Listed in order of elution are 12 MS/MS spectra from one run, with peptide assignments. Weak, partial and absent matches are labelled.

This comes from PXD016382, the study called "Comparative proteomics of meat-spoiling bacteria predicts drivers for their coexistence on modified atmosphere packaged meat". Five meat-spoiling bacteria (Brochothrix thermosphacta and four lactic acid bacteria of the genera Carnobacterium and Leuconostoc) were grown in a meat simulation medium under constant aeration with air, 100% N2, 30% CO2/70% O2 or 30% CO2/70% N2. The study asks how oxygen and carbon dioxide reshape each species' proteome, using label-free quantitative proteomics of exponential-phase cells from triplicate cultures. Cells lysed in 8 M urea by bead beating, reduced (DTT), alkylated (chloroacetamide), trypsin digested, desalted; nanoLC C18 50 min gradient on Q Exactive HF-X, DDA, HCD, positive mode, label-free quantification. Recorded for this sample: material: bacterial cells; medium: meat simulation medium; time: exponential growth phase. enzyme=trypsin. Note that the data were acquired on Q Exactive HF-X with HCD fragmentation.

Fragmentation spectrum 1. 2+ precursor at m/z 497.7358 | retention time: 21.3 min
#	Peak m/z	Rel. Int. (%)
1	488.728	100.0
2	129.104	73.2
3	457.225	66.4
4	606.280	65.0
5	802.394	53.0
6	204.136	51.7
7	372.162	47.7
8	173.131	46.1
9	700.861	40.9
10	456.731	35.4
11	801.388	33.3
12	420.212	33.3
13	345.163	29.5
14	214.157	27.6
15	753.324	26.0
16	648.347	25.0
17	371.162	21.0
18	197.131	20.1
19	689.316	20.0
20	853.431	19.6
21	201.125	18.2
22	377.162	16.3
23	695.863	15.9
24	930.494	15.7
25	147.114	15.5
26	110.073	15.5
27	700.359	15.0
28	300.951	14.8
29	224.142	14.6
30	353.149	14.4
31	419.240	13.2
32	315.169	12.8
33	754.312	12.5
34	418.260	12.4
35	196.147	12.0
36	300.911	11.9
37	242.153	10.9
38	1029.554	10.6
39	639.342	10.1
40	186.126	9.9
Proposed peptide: QLM[Oxidation]GESEGK (99%)
Mods: oxidation on M3
Calculated monoisotopic mass: 993.4437 Da
Explained intensity: 50%
Backbone bonds with an ion: 5 of 8
Fragment matches:
129.104  y1-H2O+
147.114  y1+
186.126  y2-H2O+
204.136  y2+
214.157  a2+
224.142  b2-H2O+
242.153  b2+
315.169  y3-H2O+
345.163  y7-CH4SO++
372.162  b3-NH3+
377.162  y7++
420.212  y4+
488.728  parent-H2O++
606.280  y6+
689.316  y7-CH4SO+
753.324  y7+

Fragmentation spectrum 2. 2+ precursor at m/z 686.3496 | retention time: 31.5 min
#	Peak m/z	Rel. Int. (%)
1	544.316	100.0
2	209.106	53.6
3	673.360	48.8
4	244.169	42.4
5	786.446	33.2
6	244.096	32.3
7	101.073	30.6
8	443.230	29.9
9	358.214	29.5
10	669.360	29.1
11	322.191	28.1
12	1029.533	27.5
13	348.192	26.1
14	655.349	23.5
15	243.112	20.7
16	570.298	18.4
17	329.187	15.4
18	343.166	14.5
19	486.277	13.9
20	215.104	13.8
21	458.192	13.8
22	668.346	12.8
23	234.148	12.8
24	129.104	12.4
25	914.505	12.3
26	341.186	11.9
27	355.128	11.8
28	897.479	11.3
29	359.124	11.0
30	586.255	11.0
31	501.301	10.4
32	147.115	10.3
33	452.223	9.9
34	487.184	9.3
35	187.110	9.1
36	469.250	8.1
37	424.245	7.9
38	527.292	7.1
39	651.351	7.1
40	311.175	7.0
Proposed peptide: VDQDQIEPVNSK (99%)
Mods: none
Calculated monoisotopic mass: 1370.6678 Da
Explained intensity: 59%
Backbone bonds with an ion: 9 of 11
Fragment matches:
101.073  immonium Q
129.104  y1-H2O+
147.115  y1+
187.110  a2+
215.104  b2+
234.148  y2+
244.096  internal DQ
311.175  internal PVN
343.166  b3+
348.192  y3+
359.124  internal DQD
458.192  b4+
487.184  internal DQDQ
527.292  y5-NH3+
544.316  y5+
570.298  y10-H2O++
586.255  b5+
655.349  y6-H2O+
673.360  y6+
786.446  y7+
897.479  y8-NH3+
914.505  y8+
1029.533  y9+

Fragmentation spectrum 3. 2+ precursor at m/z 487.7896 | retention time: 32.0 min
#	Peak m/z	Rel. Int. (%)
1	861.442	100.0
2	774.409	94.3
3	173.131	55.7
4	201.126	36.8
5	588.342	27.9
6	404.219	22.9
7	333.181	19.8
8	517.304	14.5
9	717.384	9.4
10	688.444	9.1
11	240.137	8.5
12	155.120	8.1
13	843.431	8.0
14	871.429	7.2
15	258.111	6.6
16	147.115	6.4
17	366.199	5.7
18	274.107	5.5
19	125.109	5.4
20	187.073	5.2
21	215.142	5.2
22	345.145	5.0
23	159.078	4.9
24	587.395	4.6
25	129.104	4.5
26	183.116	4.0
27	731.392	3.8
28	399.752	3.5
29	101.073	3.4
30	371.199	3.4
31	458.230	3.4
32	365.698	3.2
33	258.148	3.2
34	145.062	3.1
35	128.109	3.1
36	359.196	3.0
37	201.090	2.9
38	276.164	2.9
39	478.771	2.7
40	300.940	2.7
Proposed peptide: TGQTVVITR (90%)
Mods: none
Calculated monoisotopic mass: 973.5556 Da
Explained intensity: 5%
Backbone bonds with an ion: 4 of 8
Species: Leuconostoc gelidum
Fragment matches:
159.078  b2+
276.164  y2+
399.752  y7-H2O++
478.771  parent-H2O++
587.395  y5+
688.444  y6+

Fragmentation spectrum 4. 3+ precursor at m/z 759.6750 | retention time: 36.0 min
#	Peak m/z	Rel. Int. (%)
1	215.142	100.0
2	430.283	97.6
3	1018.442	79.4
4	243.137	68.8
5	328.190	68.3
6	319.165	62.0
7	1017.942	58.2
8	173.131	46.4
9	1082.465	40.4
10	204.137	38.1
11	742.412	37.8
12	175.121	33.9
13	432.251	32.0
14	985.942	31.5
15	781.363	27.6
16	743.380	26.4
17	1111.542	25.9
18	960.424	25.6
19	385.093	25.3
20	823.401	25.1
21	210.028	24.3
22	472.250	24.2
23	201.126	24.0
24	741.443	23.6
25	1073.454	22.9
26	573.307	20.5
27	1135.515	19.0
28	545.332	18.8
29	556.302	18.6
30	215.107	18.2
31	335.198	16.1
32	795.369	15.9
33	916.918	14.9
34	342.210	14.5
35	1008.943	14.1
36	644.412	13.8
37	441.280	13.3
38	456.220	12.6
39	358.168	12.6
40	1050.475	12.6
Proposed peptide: IEDSGYM[Oxidation]SHDGFVSYTHTSK (90%)
Mods: oxidation on M7
Calculated monoisotopic mass: 2275.9692 Da
Explained intensity: 42%
Backbone bonds with an ion: 8 of 19
Fragment matches:
215.142  a2+
243.137  b2+
335.198  y3+
358.168  b3+
472.250  y4+
573.307  y5+
823.401  y7+
916.918  y16++
960.424  y17++
985.942  y18-CH4SO++
1008.943  y18-H2O++
1017.942  y18++
1018.442  y18++ isotope
1073.454  y19-H2O++
1082.465  y19++

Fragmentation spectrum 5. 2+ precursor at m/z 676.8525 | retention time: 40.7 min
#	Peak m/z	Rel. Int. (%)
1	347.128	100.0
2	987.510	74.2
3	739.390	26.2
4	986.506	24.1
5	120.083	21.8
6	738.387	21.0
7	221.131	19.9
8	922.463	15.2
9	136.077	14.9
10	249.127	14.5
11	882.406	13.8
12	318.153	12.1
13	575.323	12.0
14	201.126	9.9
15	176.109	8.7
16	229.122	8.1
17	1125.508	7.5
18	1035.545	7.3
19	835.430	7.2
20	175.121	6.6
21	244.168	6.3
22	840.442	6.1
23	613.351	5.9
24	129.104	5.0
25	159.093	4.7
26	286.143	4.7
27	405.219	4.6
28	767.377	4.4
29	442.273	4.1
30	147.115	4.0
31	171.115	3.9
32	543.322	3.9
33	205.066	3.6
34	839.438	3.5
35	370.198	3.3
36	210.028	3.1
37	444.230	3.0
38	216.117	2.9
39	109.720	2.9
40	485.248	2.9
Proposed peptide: LGM[Oxidation]LSYETPTPK (99%)
Mods: oxidation on M3
Calculated monoisotopic mass: 1351.6694 Da
Explained intensity: 17%
Backbone bonds with an ion: 8 of 11
Species: Leuconostoc gelidum
Fragment matches:
129.104  y1-H2O+
136.077  immonium Y
147.115  y1+
171.115  b2+
244.168  y2+
318.153  b3+
442.273  y4+
543.322  y5+
835.430  y7+
922.463  y8+
1035.545  y9+

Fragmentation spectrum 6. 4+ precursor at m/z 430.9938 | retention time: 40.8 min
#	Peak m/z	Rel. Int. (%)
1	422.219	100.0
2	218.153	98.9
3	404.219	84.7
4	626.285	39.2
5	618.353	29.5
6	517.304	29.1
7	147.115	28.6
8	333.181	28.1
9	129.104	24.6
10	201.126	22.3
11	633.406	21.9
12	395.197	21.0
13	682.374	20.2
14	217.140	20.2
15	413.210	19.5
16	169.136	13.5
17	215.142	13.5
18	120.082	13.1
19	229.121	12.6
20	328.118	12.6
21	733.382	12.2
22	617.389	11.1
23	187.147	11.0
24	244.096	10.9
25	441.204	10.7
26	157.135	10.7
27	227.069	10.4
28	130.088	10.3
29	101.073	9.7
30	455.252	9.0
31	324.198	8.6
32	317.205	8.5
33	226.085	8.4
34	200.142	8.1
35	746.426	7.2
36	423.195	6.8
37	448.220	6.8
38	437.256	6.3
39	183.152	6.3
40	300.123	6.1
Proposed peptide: LMIPNRPDHPIVYR (60%); alternatively something unlisted (40%)
Fragment matches:
217.140  a2+
324.198  y5++
437.256  y3+
455.252  y11+++
682.374  y11++

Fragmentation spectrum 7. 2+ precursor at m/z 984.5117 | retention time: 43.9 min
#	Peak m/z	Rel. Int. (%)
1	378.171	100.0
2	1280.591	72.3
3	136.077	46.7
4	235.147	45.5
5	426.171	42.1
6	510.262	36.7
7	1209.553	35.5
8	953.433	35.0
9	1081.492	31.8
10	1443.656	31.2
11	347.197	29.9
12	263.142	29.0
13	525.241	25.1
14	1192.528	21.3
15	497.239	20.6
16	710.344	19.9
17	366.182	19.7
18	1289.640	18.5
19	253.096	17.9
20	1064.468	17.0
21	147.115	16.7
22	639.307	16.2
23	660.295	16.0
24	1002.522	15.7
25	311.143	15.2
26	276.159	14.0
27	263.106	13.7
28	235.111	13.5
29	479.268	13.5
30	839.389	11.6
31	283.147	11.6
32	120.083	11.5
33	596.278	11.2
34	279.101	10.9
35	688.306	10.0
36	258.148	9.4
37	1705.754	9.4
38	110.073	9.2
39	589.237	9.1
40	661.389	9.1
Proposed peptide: HDIITVGETPGVTTDDAVK (90%)
Mods: none
Calculated monoisotopic mass: 1966.9848 Da
Explained intensity: 12%
Backbone bonds with an ion: 6 of 18
Species: Leuconostoc gelidum
Fragment matches:
110.073  immonium H
147.115  y1+
253.096  b2+
366.182  b3+
479.268  b4+
1002.522  y10+
1289.640  y13+
Another precursor seems to contribute: VYDFYAQQNEAEYAEK [z=2] - b2+ 263.142, y2+ 276.159, y3+ 347.197, b3+ 378.171, y4+ 510.262, b4+ 525.241, y5+ 639.307, b5+ 688.306, y6+ 710.344, y7+ 839.389, y8+ 953.433, y9+ 1081.492, y10+ 1209.553, y11+ 1280.591, y12+ 1443.656, y14+ 1705.754

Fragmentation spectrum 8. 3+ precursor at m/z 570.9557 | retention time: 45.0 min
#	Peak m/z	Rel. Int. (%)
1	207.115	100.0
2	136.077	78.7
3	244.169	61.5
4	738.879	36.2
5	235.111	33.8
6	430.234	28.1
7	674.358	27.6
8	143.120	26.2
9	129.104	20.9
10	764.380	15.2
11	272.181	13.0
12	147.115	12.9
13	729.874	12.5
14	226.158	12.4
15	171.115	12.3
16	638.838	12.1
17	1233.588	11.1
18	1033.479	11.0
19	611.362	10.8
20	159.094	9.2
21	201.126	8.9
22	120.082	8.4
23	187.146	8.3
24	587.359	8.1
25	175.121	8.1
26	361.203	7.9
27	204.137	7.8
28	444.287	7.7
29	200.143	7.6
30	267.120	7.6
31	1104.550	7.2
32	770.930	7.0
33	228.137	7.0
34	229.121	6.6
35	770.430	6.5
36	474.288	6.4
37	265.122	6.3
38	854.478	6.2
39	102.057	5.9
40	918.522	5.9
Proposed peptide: AYEAGDEIRFDVTPK (90%)
Mods: none
Calculated monoisotopic mass: 1709.8261 Da
Explained intensity: 64%
Backbone bonds with an ion: 6 of 14
Fragment matches:
102.057  immonium E
120.082  immonium F
129.104  y1-H2O+
136.077  immonium Y
147.115  y1+
201.126  internal VT
207.115  a2+
226.158  y2-H2O+
235.111  b2+
244.169  y2+
444.287  y4+
638.838  y11++
674.358  y12++
729.874  y13-H2O++
738.879  y13++

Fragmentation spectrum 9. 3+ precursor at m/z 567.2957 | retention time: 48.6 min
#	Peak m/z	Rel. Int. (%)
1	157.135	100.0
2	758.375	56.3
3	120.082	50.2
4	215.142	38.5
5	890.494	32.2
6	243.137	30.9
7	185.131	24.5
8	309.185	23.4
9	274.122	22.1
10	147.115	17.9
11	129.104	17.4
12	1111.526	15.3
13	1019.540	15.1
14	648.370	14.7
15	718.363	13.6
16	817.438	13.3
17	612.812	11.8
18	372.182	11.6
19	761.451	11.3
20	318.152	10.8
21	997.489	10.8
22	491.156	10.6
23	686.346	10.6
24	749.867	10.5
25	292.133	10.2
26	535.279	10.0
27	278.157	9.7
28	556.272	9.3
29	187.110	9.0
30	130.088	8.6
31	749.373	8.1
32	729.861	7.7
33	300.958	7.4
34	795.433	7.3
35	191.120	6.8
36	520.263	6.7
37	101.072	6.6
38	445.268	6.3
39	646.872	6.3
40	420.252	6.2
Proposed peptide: ALGSFLNSDKFNQMK (99%)
Mods: none
Calculated monoisotopic mass: 1698.8399 Da
Explained intensity: 60%
Backbone bonds with an ion: 10 of 14
Fragment matches:
101.072  immonium Q
120.082  immonium F
129.104  y1-H2O+
130.088  y1-NH3+
147.115  y1+
157.135  a2+
185.131  b2+
274.122  internal GSF-H2O
278.157  y2+
292.133  internal GSF
520.263  y4+
556.272  y9++
612.812  y10++
686.346  y11++
729.861  y12++
749.373  y13-H2O++
749.867  y13-NH3++
758.375  y13++
795.433  y6+
997.489  y8+
1111.526  y9+

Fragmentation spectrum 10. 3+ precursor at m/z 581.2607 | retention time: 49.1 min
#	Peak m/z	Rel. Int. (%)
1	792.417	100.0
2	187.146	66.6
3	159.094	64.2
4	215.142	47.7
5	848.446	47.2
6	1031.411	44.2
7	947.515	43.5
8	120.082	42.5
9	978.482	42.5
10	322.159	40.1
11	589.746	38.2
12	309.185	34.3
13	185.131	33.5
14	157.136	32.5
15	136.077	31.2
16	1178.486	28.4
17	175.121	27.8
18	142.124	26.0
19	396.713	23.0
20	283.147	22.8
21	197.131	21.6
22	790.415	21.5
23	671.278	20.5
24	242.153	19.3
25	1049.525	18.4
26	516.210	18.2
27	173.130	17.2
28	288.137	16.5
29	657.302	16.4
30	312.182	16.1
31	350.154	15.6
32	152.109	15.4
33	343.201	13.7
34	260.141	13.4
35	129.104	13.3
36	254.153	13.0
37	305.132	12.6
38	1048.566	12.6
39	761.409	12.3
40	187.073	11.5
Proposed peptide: LTWYFGSDDSEEHR (99%)
Mods: none
Calculated monoisotopic mass: 1740.7380 Da
Explained intensity: 49%
Backbone bonds with an ion: 7 of 13
Fragment matches:
120.082  immonium F
136.077  immonium Y
159.094  immonium W
175.121  y1+
187.146  a2+
197.131  b2-H2O+
215.142  b2+
260.141  internal TW-CO
288.137  internal TW
312.182  y2+
322.159  internal WY-CO
350.154  internal WY
516.210  y9++
589.746  y10++
657.302  y5+
671.278  y11++
1031.411  y9+
1178.486  y10+
Another precursor seems to contribute: LAGEPFMIER [z=2] - b2+ 185.131, b3+ 242.153, y6+ 792.417, y8+ 978.482, y9+ 1049.525

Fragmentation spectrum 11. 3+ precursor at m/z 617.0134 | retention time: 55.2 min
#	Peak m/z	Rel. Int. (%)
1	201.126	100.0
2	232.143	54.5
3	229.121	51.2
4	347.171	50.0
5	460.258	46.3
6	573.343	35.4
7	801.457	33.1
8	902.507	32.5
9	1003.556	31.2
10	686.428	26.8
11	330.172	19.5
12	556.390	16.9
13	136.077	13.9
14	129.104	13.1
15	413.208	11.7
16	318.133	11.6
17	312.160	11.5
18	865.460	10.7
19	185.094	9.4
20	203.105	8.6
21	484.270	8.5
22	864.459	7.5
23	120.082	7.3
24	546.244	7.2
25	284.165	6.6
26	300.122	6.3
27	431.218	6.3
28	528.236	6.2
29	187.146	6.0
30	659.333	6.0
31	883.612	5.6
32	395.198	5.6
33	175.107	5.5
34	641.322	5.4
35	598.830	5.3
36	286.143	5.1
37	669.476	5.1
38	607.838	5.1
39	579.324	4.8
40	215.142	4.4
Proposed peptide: M[Oxidation]QNVGWAYTLIPAIKK (90%)
Mods: oxidation on M1
Calculated monoisotopic mass: 1847.9968 Da
Explained intensity: 9%
Backbone bonds with an ion: 4 of 15
Fragment matches:
129.104  y1-H2O+
136.077  immonium Y
546.244  b5+
556.390  y5+
669.476  y6+
883.612  y8+

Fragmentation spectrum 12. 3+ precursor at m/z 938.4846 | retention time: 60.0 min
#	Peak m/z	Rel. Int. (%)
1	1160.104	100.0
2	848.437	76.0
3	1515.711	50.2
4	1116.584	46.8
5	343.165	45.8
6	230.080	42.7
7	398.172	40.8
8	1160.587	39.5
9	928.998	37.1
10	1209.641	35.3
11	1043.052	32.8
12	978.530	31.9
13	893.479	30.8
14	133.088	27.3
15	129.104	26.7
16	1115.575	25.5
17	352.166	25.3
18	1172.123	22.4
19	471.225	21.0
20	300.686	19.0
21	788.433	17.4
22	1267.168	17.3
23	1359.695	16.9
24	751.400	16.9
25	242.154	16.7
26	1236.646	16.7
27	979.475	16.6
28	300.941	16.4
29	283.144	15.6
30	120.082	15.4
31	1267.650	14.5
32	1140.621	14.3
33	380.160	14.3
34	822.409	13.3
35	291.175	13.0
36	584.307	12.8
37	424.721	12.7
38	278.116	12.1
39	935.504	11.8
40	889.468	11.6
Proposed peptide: NDLQIM[Oxidation]INVLKPEYFMPVQGEYR (90%)
Mods: oxidation on M6
Calculated monoisotopic mass: 2812.3928 Da
Explained intensity: 31%
Backbone bonds with an ion: 8 of 22
Fragment matches:
120.082  immonium F
230.080  b2+
343.165  b3+
424.721  y7++
471.225  b4+
584.307  b5+
822.409  y13++
848.437  y7+
979.475  y8+
1115.575  y18++
1515.711  y12+